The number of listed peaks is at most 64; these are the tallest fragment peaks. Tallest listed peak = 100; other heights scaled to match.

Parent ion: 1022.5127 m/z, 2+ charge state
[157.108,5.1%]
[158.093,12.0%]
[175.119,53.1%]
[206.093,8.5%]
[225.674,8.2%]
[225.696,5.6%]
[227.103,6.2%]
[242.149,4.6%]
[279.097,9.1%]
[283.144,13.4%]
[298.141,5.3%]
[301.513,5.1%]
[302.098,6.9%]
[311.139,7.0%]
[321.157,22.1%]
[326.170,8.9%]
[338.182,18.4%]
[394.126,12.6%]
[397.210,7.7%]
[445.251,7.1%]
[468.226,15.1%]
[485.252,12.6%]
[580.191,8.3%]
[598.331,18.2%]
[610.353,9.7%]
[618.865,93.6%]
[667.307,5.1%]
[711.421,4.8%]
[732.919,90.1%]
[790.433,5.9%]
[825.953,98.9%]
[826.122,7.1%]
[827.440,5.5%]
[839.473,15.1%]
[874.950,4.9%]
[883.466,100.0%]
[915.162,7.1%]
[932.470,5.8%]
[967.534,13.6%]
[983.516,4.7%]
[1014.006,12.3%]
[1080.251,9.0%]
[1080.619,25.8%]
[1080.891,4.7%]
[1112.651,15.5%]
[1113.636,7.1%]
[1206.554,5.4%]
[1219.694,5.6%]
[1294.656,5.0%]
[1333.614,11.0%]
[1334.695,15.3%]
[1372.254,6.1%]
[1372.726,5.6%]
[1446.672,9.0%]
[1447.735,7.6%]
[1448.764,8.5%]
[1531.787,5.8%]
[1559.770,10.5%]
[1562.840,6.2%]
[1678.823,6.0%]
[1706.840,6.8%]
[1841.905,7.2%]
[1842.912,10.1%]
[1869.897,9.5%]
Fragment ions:
175.119 → y1
338.182 → y2
485.252 → y3
598.331 → y4
711.421 → y5
839.473 → y6
967.534 → y7
1080.619 → y8
618.865 → y9++
732.919 → y11++
790.433 → y12++
825.953 → y13++
883.466 → y14++
279.097 → b2
394.126 → b3
580.191 → b5
1333.614 → b11
667.307 → b11++
1446.672 → b12
1559.770 → b13
1706.840 → b14
1869.897 → b15
157.108 → y1-H2O
158.093 → y1-NH3
321.157 → y2-NH3
468.226 → y3-NH3
1219.694 → y9-NH3
610.353 → y9-NH3++
1562.840 → y12-NH3
874.950 → y14-NH3++
932.470 → y15-NH3++
1841.905 → a15
1014.006 → prec-NH3++
242.149 → internal LQ
283.144 → internal FY-CO
302.098 → internal DDA
311.139 → internal FY
1842.912 → a15 iso1
Peptide matches:
1. YDDADLDRLQQILFYR (99%)
Molecular formula: C92H138N24O29 | Share of listed intensity explained: 81% | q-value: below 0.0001 | Stretches of unproven order: Y1-D2, L6-D7

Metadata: The sample was prepared from Streptomyces peucetius subsp. caesius. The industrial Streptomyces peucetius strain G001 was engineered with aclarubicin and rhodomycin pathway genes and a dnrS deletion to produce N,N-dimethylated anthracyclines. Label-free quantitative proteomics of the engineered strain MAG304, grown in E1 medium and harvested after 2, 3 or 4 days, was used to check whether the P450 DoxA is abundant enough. Digestion of the proteins employed trypsin. Acquired on Q Exactive HF with HCD.